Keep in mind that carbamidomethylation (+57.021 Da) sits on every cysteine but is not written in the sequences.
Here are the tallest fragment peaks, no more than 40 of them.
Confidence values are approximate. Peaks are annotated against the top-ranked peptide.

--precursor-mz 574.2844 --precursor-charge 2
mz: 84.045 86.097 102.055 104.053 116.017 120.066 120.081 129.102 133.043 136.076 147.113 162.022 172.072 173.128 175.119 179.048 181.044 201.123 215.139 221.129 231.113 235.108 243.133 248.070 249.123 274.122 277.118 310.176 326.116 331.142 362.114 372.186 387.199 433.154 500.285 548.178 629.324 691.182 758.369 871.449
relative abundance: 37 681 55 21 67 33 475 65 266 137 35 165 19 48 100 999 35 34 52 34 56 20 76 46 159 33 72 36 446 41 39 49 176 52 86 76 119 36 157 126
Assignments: 84.045 [imm. E-H2O], 86.097 [imm. L/I], 102.055 [a1], 120.081 [imm. F], 175.119 [y1], 215.139 [int(LE-CO)], 243.133 [int(LE)], 249.123 [a2], 277.118 [b2], 372.186 [b3-H2O], 387.199 [y3], 500.285 [y4], 629.324 [y5], 758.369 [y6], 871.449 [y7]
Rank 1: EFLEEIPDR [0.99]
Modifications: none
Formula: C51H78N12O18
Precursor error: -1.3 ppm
Intensity explained: 46%
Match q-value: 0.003
From protein: Protein arginine N-methyltransferase (NEMVEDRAFT_v1g166119, A7S3Y9)
Residues: 46-54
Observed mass: 1146.554 Da
Order taken from the database: E1-F2, P7-D8

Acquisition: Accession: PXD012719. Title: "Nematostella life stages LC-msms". Organism of origin: Nematostella vectensis. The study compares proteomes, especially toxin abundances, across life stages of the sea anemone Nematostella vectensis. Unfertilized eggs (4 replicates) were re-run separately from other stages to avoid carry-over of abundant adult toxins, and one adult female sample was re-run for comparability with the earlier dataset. Digestion enzyme: trypsin. Spectra were acquired on Q Exactive. The peak lists were processed by MaxQuant, which moves fragments of known charge to their 1+ m/z.